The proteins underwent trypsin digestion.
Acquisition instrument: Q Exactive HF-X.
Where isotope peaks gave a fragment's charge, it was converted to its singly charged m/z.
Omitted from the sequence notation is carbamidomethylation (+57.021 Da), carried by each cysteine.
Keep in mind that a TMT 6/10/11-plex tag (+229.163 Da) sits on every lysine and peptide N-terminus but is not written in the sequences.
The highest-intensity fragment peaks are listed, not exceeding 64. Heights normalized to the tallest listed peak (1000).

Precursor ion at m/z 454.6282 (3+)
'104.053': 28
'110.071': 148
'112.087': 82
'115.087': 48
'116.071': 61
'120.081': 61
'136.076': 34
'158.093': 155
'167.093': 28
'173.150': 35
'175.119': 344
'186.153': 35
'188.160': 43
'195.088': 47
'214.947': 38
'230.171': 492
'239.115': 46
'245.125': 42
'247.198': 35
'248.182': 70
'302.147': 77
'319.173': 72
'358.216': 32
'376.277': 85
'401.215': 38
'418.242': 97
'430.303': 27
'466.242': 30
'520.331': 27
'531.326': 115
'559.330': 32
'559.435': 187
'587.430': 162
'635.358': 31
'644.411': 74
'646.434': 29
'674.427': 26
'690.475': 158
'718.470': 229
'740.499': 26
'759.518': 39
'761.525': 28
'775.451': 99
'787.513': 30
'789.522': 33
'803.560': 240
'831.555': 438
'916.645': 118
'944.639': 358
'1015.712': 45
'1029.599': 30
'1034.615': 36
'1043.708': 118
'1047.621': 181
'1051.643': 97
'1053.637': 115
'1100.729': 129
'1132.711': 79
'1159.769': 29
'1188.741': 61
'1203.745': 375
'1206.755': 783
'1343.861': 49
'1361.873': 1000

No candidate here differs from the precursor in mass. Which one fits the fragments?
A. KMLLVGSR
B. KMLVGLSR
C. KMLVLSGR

The answer is A. b and y ions matched to peaks: 12 for A, 8 for B and 9 for C.

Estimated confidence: 99%
Ion assignments: 104.053 (Imm-M), 112.087 (Imm-R-NH3), 158.093 (y1-NH3+), 175.119 (y1+), 230.171 (cleaved tag), 245.125 (y2-NH3+), 302.147 (y3-NH3+), 319.173 (y3+), 358.216 (internal MLL), 401.215 (y4-NH3+), 418.242 (y4+), 531.326 (y5+), 559.435 (a1+), 587.430 (b1+), 644.411 (y6+), 690.475 (a2+), 718.470 (b2+), 775.451 (y7+), 803.560 (a3+), 831.555 (b3+), 916.645 (a4+), 944.639 (b4+), 1015.712 (a5+), 1043.708 (b5+), 1100.729 (b6+), 1361.873 (precursor+)